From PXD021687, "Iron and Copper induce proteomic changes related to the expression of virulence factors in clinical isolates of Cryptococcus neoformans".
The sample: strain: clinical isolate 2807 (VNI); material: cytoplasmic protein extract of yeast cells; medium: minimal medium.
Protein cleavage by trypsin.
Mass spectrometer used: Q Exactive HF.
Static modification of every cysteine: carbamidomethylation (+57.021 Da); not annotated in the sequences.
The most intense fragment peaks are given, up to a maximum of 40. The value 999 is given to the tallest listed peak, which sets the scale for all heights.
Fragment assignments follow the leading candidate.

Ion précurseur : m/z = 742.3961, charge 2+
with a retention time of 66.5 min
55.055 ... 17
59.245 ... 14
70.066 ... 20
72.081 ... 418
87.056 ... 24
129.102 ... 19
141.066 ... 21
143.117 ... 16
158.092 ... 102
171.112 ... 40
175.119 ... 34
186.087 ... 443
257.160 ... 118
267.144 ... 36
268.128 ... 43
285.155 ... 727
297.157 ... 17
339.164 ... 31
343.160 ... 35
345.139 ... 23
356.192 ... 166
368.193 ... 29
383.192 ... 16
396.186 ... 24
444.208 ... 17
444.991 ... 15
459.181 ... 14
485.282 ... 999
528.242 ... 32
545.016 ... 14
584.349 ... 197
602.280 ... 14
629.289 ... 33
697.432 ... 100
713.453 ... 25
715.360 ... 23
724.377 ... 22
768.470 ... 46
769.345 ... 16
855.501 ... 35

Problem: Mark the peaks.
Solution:
175.119	y1 +R
485.282	y5
584.349	y6 +V
697.432	y7 +L
768.470	y8 +A
855.501	y9 +S
186.087	b2 +NA
285.155	b3 +V
356.192	b4 +A
528.242	b6 +GD
629.289	b7 +T
267.144	b3-H2O
268.128	b3-NH3
339.164	b4-NH3
396.186	b5-NH3
769.345	b9-H2O
87.056	a1
158.092	a2
257.160	a3
143.117	internal AV-CO
171.112	internal AV
343.160	internal VAGD
345.139	internal AGDT
70.066	Imm-P
72.081	Imm-V

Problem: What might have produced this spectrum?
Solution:
1. NAVAGDTSALVPGGVR [near certain, 99%]

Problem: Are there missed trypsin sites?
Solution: No missed cleavages.